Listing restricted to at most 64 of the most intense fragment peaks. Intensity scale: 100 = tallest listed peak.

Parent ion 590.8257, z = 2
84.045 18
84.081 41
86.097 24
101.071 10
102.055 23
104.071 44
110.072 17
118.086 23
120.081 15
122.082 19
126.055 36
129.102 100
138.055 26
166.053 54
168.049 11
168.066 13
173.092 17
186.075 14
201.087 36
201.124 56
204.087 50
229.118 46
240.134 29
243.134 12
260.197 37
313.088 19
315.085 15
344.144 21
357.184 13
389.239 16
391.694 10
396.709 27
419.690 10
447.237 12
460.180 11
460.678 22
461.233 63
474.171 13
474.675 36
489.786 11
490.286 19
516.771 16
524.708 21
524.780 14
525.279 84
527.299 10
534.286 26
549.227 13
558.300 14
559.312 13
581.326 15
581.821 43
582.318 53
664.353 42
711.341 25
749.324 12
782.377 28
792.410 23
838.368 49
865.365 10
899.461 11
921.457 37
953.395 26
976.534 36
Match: REALGHQEKL (99%)
Mods: none; Formula: C50H85N17O16; Explained intensity: 35%; Cleavages seen: 6 of 9; Protein match: mRNA export factor GLE1 (GLE1, Q53GS7); Position in protein: 196-205; Neutral mass: 1179.637 Da; Order taken from the database: R1-A3, L4-G5
Explained peaks: Imm-E-H2O 84.045 | Imm-K-NH3 84.081 | Imm-L/I 86.097 | Imm-Q 101.071 | Imm-E 102.055 | Imm-H 110.072 | y2 260.197 | b3 357.184 | y3 389.239 | b7++ 396.709 | b8++ 461.233 | b9-NH3++ 516.771 | b9++ 525.279 | b5 527.299 | prec-H2O++ 581.821 | prec-NH3++ 582.318 | b6 664.353 | b7 792.410 | b8 921.457

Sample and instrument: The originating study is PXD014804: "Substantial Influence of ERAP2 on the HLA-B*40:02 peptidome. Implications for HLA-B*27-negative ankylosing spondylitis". The sample was sourced from Homo sapiens. Sample details: strain: HMy2.C1R transfected with HLA-B*40:02; material: B lymphoblastoid cells; extract: HLA class I-bound peptides (W6/32 immunoaffinity, acid elution). No protease step here; the peptides were measured undigested. Acquisition details: instrument Q Exactive, fragmentation HCD.